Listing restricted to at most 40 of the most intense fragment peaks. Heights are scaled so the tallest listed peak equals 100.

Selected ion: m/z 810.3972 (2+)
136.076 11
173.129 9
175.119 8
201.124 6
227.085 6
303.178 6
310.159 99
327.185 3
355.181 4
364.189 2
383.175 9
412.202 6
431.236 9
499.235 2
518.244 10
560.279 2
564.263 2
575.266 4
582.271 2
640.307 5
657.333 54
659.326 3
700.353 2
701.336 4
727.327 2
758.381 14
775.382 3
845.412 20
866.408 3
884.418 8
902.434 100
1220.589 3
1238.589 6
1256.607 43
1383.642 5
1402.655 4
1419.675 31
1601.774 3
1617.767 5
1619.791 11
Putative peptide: SLYK[Biotin]GSTPEQQR [0.90]
Mods: biotinylation on K4
Formula: C69H110N20O23S
Mass error: +1.5 ppm
Intensity explained: 72%
From protein: SGT1 protein (SMACR_03192, A0A8S9A196)
Position in protein: 414-425
Neutral mass: 1618.780 Da
Fragment ions:
136.076 11 imm Y
173.129 9 a2+
175.119 8 y1+
201.124 6 b2+
227.085 6 unknown
303.178 6 y2+
310.159 99 unknown
327.185 3 unknown
355.181 4 unknown
364.189 2 b3+
383.175 9 unknown
412.202 6 int(K[Biotin]G)
431.236 9 y3+
499.235 2 int(K[Biotin]GS)
518.244 10 int(YK[Biotin])
560.279 2 y4+
564.263 2 unknown
575.266 4 int(YK[Biotin]G)
582.271 2 unknown
640.307 5 y5-NH3+
657.333 54 y5+
659.326 3 unknown
700.353 2 b4-H2O+
701.336 4 b4-NH3+
727.327 2 unknown
758.381 14 y6+
775.382 3 b5+
845.412 20 y7+
866.408 3 unknown
884.418 8 y8-H2O+
902.434 100 y8+
1220.589 3 unknown
1238.589 6 y9-H2O+
1256.607 43 y9+
1383.642 5 unknown
1402.655 4 y10-NH3+
1419.675 31 y10+
1601.774 3 unknown
1617.767 5 unknown
1619.791 11 precursor+

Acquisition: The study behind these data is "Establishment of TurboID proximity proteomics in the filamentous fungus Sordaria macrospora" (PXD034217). Taxon: Sordaria macrospora. Recorded for this sample: material: mycelium; medium: Sordaria Westergaard's medium with 50 nM biotin and 40 mg/L arginine; time: 4 days growth; treatment: biotin boost 10 µM, 30 min; extract: biotin affinity purification (Strep-Tactin). Protease used: trypsin. Spectrometer: Q Exactive HF. Charge deconvolution was applied to those fragments whose charge was readable.